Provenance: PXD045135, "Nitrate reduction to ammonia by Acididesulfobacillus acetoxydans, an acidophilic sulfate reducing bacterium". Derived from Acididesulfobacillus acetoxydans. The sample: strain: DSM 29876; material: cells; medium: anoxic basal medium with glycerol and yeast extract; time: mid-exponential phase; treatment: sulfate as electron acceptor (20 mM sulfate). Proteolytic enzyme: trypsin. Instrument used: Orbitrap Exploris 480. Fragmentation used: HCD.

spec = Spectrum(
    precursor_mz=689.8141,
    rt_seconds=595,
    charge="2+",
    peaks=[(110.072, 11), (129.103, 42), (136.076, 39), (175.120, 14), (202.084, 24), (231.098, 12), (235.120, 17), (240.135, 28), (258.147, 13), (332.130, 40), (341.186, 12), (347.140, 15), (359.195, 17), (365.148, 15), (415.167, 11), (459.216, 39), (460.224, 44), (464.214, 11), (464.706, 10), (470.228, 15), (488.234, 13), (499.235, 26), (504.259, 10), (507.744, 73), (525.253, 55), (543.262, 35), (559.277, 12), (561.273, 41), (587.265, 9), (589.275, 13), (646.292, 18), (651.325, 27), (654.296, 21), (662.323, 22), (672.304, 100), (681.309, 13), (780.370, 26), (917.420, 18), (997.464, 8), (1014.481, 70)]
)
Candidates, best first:
1. NSYPHEFSGGQR (prob. 99%)
Share of listed intensity explained: 43% | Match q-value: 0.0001 | Species: Acididesulfobacillus acetoxydans
Assignments: 110.072 (Imm-H) | 136.076 (Imm-Y) | 175.120 (y_1) | 202.084 (b_2) | 235.120 (internal-PH) | 347.140 (b_3-H2O) | 365.148 (b_3) | 459.216 (y_8++) | 499.235 (y_9-NH3++) | 504.259 (y_5) | 507.744 (y_9++) | 589.275 (y_10++) | 651.325 (y_6) | 780.370 (y_7) | 917.420 (y_8) | 997.464 (y_9-NH3) | 1014.481 (y_9)